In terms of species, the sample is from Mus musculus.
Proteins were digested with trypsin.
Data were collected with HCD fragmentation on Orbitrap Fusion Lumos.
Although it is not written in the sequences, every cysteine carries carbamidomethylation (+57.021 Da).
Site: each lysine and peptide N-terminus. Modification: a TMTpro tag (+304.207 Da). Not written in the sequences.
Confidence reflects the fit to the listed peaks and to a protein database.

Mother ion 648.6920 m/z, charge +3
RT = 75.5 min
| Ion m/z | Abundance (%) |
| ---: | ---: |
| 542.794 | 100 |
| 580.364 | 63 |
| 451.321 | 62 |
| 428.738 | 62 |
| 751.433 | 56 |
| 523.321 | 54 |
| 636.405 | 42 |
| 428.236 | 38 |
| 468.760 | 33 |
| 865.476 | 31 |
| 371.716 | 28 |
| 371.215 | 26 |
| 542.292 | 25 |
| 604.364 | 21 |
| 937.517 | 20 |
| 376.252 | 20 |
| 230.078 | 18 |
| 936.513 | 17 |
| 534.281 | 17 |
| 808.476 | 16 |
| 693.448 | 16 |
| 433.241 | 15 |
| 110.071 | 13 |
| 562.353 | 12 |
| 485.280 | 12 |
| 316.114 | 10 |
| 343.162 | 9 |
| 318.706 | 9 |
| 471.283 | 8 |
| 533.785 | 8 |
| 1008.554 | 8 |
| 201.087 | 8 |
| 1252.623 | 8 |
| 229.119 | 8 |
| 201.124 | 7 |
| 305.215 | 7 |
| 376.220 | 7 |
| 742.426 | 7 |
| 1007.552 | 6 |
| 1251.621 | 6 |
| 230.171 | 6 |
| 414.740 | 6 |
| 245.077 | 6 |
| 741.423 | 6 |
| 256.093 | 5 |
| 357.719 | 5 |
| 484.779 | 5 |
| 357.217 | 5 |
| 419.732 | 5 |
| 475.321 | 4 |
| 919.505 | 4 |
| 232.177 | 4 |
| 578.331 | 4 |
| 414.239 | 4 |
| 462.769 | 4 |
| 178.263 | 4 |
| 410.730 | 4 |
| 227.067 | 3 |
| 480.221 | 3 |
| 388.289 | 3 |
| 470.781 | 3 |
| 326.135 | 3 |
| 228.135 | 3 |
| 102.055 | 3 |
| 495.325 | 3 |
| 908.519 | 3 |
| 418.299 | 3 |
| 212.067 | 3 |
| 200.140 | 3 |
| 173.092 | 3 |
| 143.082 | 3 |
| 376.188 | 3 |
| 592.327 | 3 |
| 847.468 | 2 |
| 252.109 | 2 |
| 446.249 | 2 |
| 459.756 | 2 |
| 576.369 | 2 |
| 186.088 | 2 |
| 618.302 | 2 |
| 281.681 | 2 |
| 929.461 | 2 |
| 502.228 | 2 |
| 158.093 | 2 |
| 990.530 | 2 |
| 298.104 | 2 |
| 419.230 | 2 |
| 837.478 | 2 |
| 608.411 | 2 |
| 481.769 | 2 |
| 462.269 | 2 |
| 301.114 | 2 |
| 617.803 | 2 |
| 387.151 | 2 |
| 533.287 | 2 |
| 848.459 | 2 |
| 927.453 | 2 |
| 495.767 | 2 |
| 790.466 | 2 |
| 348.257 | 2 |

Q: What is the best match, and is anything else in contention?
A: AFLDNAAEDLEK
Confidence: confident

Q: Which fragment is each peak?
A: Imm-E 102.055, internal-AA 143.082, internal-NA-CO 158.093, internal-AE-CO 173.092, internal-NA 186.088, internal-AE 201.087, internal-LD-CO 201.124, internal-ED-H2O 227.067, internal-LD 229.119, internal-DN 230.078, internal-ED 245.077, y2-H2O²⁺ 281.681, internal-AED-H2O 298.104, internal-DNA 301.114, whole tag 305.215, internal-AED 316.114, internal-LDN 343.162, a1 348.257, internal-FLD 376.188, b1 376.252, internal-AAED 387.151, y1 451.321, a2 495.325, b2 523.321, y2-H2O 562.353, y2 580.364, a3 608.411, b3 636.405, y3 693.448, b4 751.433, y4-H2O 790.466, y4 808.476, a5 837.478, b5-H2O 847.468, b5 865.476, a6 908.519, y5-H2O 919.505, b6 936.513, y5 937.517, b7-NH3 990.530, b7 1007.552, y6 1008.554, b9 1251.621, b9 13C 1252.623

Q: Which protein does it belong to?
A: Ryanodine receptor 2 (Ryr2, E9Q401), residues 3058 to 3069.

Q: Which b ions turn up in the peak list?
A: b1, b2, b3, b4, b5, b6, b7 and b9.